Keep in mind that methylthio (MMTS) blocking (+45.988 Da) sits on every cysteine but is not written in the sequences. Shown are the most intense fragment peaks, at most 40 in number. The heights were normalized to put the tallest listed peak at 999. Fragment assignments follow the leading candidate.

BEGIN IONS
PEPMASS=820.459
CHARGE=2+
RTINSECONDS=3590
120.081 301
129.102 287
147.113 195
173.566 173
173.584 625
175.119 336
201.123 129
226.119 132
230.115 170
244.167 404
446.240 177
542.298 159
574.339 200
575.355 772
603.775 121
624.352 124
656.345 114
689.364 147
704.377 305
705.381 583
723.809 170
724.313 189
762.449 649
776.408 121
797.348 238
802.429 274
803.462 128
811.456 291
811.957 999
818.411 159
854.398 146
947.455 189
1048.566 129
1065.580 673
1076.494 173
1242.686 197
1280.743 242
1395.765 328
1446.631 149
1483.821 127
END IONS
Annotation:
- y1, 175.12
- y5, 575.36
- b6, 624.35
- prec-H2O^2, 811.46
- prec-NH3^2, 811.96
- b10, 1065.58
- y11, 1242.69
- y14, 1483.82
Likeliest peptide: RGIAPENIVDLSLSR (good, 90%)
Explained intensity: 32% | Backbone bonds with an ion: 5 of 14 | Taxon: Mus musculus | Precursor neutral mass: 1638.903 Da

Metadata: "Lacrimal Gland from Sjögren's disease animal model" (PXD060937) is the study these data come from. Sample: Mus musculus. Sample details: material: lacrimal gland; strain: BALB/c; health: healthy control; time: 38 weeks of age; extract: urea lysate, S-Trap tryptic digest. Protease for the digest: trypsin. Measured on Orbitrap Fusion ETD (HCD).